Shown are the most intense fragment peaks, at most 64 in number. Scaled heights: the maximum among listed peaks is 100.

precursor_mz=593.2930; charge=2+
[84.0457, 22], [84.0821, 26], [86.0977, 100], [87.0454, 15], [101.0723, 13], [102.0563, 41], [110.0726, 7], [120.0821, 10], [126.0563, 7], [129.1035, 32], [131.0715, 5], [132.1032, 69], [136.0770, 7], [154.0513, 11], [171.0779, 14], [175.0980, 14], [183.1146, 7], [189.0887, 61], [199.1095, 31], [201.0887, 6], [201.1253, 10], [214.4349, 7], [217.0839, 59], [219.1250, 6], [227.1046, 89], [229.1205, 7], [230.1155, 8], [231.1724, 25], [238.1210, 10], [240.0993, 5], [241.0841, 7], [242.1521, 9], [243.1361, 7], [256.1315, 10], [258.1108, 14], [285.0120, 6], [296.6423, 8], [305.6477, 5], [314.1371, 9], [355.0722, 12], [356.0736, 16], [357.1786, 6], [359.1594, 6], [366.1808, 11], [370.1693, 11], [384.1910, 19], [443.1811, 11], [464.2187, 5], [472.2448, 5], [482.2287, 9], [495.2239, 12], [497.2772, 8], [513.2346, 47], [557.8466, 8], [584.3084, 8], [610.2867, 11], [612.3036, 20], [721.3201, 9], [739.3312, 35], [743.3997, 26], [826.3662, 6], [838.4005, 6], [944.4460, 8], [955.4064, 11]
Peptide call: SEPEPGTQEVL (secure, 99%)
Monoisotopic mass: 1184.5561 Da | Mass error: +12.9 ppm | Share of listed intensity explained: 53% | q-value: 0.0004 | From protein: Pleckstrin homology domain-containing family M member 2 (PLEKHM2, Q8IWE5) | Observed mass: 1184.571 Da | Order taken from the database: S1-E2, P5-Q8
Marked peaks: 86.0977: immonium L/I; 132.1032: y1; 189.0887: a2; 217.0839: b2; 513.2346: internal-PGTQE; 102.0563: immonium E; 743.3997: y7; 231.1724: y2; 84.0457: immonium E-H2O; 612.3036: internal-PGTQEV; 384.1910: internal-PGTQ; 101.0723: immonium Q; 610.2867: internal-PEPGTQ; 443.1811: b4; 955.4064: b9; 256.1315: internal-PGT; 238.1210: internal-PGT-H2O; 482.2287: internal-PEPGT; 314.1371: b3; 826.3662: b8; 359.1594: internal-TQE; 357.1786: internal-QEV

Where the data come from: Organism of origin: Homo sapiens. Sample conditions: strain: HAP1; material: cultured cells; extract: HLA class I immunopeptides (W6/32 immunoprecipitation). No protease digestion was performed before the peptides were measured. Instrument = Q Exactive HF; fragmentation = HCD.